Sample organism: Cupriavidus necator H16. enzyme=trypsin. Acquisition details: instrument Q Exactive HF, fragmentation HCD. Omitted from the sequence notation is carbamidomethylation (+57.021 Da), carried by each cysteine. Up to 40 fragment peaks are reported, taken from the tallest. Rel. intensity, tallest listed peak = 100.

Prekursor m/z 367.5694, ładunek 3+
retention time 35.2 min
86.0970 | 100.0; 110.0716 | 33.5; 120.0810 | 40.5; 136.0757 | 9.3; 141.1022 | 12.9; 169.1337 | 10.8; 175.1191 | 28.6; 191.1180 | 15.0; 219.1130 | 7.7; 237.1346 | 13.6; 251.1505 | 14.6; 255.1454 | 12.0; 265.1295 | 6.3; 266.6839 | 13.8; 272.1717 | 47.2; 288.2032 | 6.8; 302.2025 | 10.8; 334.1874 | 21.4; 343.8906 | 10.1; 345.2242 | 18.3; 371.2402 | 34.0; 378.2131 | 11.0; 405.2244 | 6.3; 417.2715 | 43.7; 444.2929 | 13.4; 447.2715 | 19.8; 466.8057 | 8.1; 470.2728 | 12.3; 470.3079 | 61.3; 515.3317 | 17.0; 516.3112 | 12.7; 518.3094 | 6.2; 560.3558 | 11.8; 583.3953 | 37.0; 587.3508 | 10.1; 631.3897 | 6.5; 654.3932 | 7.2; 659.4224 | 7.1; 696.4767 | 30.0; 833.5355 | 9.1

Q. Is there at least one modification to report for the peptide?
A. No, nothing to report.

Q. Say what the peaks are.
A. y1 +R = 175.1191; y2 +P = 272.1717; y3 +V = 371.2402; y4 +V = 470.3079; y5 +L = 583.3953; y6 +L = 696.4767; y7 +H = 833.5355; y7^2 = 417.2715; y8^2 +V = 466.8057; y9^2 +P = 515.3317; y9^3 = 343.8906; b4 = 405.2244; b5 +L = 518.3094; b6 +L = 631.3897; y2-17 = 255.1454; a2 = 141.1022; VH internal = 237.1346; HL internal = 251.1505; PVH internal = 334.1874; PVHL internal = 447.2715; PVHLL internal = 560.3558; PVHLLV internal = 659.4224; imm L/I = 86.0970; imm H = 110.0716

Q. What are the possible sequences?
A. APVHLLVVPR [0.99]